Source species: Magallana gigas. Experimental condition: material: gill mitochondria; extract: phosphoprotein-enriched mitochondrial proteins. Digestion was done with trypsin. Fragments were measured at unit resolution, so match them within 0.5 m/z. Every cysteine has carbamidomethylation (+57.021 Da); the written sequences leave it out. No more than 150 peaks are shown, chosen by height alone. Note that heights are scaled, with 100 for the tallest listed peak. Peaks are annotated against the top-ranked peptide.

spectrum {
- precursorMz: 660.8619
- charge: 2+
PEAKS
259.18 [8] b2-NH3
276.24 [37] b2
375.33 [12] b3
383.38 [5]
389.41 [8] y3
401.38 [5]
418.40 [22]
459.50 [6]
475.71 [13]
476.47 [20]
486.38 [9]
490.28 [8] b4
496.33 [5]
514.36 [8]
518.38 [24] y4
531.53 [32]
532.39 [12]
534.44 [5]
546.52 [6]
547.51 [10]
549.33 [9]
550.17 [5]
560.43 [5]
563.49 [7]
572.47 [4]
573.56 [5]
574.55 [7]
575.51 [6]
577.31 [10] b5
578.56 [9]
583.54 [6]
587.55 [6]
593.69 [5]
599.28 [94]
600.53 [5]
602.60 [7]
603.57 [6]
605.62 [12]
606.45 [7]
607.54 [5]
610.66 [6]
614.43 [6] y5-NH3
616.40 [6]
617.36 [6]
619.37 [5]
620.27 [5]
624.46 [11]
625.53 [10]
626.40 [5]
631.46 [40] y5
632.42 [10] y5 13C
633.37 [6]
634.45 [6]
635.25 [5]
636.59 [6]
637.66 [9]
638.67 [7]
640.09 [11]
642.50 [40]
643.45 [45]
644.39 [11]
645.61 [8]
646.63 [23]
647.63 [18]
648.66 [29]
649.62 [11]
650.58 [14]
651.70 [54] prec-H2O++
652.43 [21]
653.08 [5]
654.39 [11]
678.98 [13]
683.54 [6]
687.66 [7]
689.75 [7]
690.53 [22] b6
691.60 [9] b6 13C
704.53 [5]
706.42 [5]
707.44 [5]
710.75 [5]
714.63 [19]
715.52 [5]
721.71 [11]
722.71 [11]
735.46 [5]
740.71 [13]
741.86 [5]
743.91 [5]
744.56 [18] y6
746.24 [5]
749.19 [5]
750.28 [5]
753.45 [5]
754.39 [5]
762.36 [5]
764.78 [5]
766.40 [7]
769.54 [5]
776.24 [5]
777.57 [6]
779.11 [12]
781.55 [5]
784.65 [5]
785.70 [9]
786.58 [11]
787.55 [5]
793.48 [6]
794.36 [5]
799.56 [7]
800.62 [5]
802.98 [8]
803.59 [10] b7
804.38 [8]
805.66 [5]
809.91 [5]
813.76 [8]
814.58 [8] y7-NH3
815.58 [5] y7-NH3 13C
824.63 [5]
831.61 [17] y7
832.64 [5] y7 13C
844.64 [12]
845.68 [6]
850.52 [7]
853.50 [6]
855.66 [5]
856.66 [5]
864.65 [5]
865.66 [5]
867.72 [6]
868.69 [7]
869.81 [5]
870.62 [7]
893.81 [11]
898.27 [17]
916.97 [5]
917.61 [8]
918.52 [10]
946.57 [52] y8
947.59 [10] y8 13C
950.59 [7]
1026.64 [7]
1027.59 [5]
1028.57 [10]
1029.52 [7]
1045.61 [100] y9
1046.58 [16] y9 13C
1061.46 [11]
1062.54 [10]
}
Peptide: FQVDSIIETIR
Confidence: 99%
PTMs: none | Formula: C59H97N15O19 | Cleavages seen: 7 of 10 | Order not shown by the fragments: F1-Q2, T9-R11